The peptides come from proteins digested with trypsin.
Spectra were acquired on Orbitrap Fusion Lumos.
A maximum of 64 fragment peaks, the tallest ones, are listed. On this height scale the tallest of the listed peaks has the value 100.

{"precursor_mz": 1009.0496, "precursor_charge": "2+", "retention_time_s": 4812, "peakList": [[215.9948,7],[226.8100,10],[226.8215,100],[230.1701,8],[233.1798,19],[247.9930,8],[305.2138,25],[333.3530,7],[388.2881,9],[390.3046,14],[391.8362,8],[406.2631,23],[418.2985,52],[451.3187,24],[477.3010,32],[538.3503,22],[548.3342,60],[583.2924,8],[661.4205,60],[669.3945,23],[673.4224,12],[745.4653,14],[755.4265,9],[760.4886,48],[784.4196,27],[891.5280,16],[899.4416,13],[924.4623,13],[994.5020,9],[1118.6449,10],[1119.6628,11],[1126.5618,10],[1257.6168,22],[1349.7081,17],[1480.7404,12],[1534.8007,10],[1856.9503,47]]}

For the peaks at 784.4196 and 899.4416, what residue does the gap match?
The two peaks differ by 115.0220; this matches aspartate (D), residue mass 115.0269.

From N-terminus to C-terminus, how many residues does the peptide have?
Number of residues: 13.

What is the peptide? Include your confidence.
1) (tmtpro)-TAALVMNIDDMSK(tmtpro), probability 99%

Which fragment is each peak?
305.2138 is whole tag | 406.2631 is b1 | 451.3187 is y1 | 477.3010 is b2 | 538.3503 is y2 | 548.3342 is b3 | 661.4205 is b4 | 669.3945 is y3 | 760.4886 is b5 | 784.4196 is y4 | 891.5280 is b6 | 899.4416 is y5 | 994.5020 is y6-18 | 1118.6449 is b8 | 1126.5618 is y7 | 1257.6168 is y8